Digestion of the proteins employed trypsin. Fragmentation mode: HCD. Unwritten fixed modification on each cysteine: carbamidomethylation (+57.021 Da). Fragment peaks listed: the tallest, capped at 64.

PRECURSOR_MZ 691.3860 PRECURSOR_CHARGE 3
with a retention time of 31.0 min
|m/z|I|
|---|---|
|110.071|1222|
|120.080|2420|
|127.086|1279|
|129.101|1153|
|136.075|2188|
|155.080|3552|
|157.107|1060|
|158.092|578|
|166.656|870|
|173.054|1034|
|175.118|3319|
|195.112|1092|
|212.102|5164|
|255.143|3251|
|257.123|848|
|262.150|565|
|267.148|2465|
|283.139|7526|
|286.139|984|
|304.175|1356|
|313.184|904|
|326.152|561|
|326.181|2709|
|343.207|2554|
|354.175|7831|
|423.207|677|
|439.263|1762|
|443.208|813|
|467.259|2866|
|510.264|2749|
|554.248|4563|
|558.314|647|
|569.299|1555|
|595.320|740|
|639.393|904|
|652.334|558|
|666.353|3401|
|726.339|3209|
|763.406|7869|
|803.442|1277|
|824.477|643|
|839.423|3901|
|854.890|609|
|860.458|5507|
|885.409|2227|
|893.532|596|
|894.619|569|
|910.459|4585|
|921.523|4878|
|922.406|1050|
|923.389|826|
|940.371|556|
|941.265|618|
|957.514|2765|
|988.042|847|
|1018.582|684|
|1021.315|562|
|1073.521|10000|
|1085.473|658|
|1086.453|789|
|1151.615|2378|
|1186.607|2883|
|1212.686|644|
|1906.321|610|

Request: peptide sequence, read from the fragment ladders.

The 3+ precursor at m/z 691.3860 corresponds to a neutral mass of 2071.136 Da.

y series read C-terminus first; origin at water plus a proton (19.018):
y1 175.118: +156.100 = R
y3 343.207: +168.089 = a gap consistent with A + P
y5 569.299: +226.092 = a gap consistent with E + P
y6 666.353: +97.054 = P
y7 763.406: +97.053 = P
y8 860.458: +97.052 = P
y9 957.514: +97.056 = P
y11 1151.615: +194.101 = perhaps P + P
MH+ exceeds the last y ion by 920.53, corresponding to a stretch of undetermined residues

b ladder (N-terminus first), start = proton (1.007):
b2 155.080: +154.073 = a gap consistent with G + P
b3 212.102: +57.022 = G
b4 283.139: +71.037 = A
b5 354.175: +71.036 = A
b6 467.259: +113.084 = L/I
b7 595.320: +128.061 = Q
b8 652.334: +57.014 = G
b10 921.523: +269.189 = a gap consistent with L/I + R
b11 1018.582: +97.059 = P
b13 1212.686: +194.104 = perhaps P + P

From b 1018.582, y 957.514 and the neutral mass: 97.05 = P

Partial sequence: [154.073]GAALQG[269.189]PPPPPP[226.092][168.089]R. Any L could be I.

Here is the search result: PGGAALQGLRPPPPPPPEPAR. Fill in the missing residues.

Gap 154.073 -> PG (154.074)
Gap 269.189 -> LR (269.185)
Gap 226.092 -> PE (226.095)
Gap 168.089 -> PA (168.090)
Calculated mass 2071.133 Da; observed 2071.136 Da.

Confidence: confident
Fragment ions: 763.406 is y7; 354.175 is b5; 283.139 is b4; 860.458 is y8; 212.102 is b3; 921.523 is b10; 155.080 is b2; 666.353 is y6; 175.118 is y1; 255.143 is a4; 467.259 is b6; 957.514 is y9; 326.181 is y3-NH3; 343.207 is y3; 1151.615 is y11; 439.263 is a6; 569.299 is y5; 127.086 is a2; 803.442 is y15 2+; 195.112 is internal-PP; 157.107 is y1-H2O; 313.184 is internal-ALQ; 257.123 is internal-GGAA; 988.042 is y20 2+; 595.320 is b7; 1018.582 is b11; 558.314 is b12 2+; 1212.686 is b13; 893.532 is a10; 158.092 is y1-NH3; 652.334 is b8